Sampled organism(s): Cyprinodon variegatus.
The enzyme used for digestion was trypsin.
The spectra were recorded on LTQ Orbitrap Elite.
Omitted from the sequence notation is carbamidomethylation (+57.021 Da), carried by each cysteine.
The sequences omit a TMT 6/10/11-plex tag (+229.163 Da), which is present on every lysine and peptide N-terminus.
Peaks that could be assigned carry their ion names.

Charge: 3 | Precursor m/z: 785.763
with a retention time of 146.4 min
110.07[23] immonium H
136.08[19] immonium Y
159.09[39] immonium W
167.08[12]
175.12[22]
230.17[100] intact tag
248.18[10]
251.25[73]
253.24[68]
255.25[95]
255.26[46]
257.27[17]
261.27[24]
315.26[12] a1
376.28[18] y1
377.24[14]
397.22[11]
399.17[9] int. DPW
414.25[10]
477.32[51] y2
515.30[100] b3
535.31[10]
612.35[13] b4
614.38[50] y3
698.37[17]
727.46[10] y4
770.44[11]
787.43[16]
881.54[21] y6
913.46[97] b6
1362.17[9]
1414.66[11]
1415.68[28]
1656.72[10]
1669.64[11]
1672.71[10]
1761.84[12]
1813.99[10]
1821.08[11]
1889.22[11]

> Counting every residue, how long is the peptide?
The peptide has 17 residues.

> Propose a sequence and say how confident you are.
IGDPWDPSTLYGPLHTK
Confidence: 99%
Alternatives: none

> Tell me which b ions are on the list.
b3, b4 and b6.